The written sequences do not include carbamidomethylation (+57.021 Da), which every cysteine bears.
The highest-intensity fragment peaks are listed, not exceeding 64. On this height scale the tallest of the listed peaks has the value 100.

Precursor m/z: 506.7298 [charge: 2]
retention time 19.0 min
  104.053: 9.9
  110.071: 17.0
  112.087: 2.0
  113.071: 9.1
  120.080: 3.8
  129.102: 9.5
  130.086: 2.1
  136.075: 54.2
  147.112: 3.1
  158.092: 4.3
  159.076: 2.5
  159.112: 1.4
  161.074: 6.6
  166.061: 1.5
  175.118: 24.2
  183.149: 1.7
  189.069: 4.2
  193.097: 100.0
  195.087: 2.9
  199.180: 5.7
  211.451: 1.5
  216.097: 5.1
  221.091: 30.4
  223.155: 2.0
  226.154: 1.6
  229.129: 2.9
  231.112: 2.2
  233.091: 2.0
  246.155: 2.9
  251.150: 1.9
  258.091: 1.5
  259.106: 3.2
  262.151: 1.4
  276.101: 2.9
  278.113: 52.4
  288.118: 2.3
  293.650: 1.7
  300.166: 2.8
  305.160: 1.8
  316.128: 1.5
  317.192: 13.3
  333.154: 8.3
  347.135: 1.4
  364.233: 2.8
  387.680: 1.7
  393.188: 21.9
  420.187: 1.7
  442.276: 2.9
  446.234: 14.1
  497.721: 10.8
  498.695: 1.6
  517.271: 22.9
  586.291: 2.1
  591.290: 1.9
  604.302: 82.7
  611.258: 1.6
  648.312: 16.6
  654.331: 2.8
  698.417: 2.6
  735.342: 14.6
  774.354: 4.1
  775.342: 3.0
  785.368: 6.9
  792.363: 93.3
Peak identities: 175.118 (y1 +R), 246.155 (y2 +A), 317.192 (y3 +A), 446.234 (y4 +E), 517.271 (y5 +A), 604.302 (y6 +S), 735.342 (y7 +M), 792.363 (y8 +G), 221.091 (b2 +GY), 278.113 (b3 +G), 158.092 (y1-NH3), 229.129 (y2-NH3), 300.166 (y3-NH3), 586.291 (y6-H2O), 293.650 (y6-H2O++), 774.354 (y8-H2O), 775.342 (y8-NH3), 387.680 (y8-H2O++), 193.097 (a2), 497.721 (precursor-H2O++), 159.076 (SA internal), 161.074 (GM-CO internal), 189.069 (GM internal), 258.091 (GMS-H2O internal), 276.101 (GMS internal), 288.118 (SAE internal), 347.135 (GMSA internal), 104.053 (M immonium), 112.087 (R-NH3 immonium), 136.075 (Y immonium)
Candidate: GYGMSAEAAR
Match confidence: almost certain
Elemental formula: C41H65N13O15S
Monoisotopic mass: 1011.4444 Da
Bond coverage: 8 of 9

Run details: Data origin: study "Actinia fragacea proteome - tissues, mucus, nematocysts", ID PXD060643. The biological source of the sample is Actinia fragacea. The sample: material: nematocysts; extract: SDT buffer protein extract, trypsin digest. The sample was digested using trypsin. Measured on Q Exactive HF.